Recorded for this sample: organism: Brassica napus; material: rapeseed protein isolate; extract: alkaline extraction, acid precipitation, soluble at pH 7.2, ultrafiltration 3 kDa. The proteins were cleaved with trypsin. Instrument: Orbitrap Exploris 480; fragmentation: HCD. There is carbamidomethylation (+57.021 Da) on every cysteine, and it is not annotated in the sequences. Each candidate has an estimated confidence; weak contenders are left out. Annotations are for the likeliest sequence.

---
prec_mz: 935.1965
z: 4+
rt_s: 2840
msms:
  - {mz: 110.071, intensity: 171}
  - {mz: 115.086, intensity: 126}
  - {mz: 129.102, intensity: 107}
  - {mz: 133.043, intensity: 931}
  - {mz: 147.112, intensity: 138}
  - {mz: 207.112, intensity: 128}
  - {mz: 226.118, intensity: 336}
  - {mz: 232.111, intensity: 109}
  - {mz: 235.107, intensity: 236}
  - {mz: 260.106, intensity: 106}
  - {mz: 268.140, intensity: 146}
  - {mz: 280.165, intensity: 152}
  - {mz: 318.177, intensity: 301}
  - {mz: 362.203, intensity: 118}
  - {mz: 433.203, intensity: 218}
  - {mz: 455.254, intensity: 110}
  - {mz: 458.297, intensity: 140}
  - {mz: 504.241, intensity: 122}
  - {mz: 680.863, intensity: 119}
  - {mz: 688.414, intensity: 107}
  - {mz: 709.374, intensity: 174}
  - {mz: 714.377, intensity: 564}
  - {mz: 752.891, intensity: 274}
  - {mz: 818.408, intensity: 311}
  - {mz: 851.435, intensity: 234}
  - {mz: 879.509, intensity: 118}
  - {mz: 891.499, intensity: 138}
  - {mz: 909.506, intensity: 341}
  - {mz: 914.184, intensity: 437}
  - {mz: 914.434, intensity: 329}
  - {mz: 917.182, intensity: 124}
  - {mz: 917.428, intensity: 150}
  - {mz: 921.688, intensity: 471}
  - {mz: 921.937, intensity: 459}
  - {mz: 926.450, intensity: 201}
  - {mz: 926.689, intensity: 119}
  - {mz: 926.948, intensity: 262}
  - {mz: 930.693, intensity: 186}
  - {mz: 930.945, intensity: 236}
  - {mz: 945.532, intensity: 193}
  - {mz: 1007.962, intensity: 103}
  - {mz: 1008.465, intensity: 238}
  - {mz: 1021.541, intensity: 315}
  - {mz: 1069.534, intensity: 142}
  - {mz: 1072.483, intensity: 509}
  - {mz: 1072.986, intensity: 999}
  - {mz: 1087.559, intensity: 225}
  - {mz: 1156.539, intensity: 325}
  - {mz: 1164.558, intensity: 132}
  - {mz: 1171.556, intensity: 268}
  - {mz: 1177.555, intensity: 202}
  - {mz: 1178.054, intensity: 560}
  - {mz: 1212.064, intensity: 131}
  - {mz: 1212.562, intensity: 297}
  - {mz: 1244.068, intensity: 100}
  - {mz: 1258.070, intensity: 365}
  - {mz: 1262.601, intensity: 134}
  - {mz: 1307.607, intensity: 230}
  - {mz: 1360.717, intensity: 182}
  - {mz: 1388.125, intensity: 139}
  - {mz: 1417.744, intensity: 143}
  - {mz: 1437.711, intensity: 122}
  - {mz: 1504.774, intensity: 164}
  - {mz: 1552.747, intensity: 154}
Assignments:
H immonium	110.071
y1-H2O	129.102
C(cam) immonium	133.043
y1	147.112
b2	226.118
y4	458.297
y15^2+	926.948
p-H2O^4+	930.693
p-NH3^4+	930.945
b17^2+	1007.962
b17^2+ isotope	1008.465
y9	1087.559
y29^3+	1171.556
Sequence: PQGPQQRPPLLQQCCN[Ammonia-loss]ELHQEEPLCVCPTLK (10%); PQGPQQRPPLLQ[Ammonia-loss]QCCNELHQEEPLCVCPTLK (5%); PQGPQQRPPLLQQ[Ammonia-loss]CCNELHQEEPLCVCPTLK (5%); PQGPQ[Ammonia-loss]QRPPLLQQCCNELHQEEPLCVCPTLK (5%)